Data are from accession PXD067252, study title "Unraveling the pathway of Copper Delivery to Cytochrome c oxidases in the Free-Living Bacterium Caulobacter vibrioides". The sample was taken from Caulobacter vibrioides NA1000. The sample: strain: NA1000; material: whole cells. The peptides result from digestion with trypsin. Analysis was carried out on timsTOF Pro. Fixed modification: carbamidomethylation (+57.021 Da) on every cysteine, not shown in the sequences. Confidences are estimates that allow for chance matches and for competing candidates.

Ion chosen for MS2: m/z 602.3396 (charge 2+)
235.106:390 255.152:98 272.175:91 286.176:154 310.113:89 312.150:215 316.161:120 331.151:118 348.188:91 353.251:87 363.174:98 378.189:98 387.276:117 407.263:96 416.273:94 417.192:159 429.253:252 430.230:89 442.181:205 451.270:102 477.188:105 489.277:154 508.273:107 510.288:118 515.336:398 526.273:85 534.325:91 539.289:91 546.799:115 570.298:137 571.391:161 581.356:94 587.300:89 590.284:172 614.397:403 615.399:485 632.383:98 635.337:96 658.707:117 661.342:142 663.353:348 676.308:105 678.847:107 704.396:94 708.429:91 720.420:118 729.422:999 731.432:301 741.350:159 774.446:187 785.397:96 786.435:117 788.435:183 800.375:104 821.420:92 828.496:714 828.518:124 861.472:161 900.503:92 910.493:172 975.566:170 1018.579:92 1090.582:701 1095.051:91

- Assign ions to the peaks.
  387.276,y(3)
515.336,y(5)
614.397,y(6)
729.422,y(7)
828.496,y(8)
975.566,y(9)
1090.582,y(10)
590.284,b(5)
800.375,b(8)-NH3
348.188,a(3)

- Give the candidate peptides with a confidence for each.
  IN[Deamidated]FVDVAGLVR
Confidence: 0.99

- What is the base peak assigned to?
  Peak m/z 729.422 -> y(7): the last 7 residues (DVAGLVR), charge 1+.

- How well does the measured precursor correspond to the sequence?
  The error is -1.1 ppm, given a calculated m/z of 602.3402.

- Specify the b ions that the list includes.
  b5.

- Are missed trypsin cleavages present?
  None present.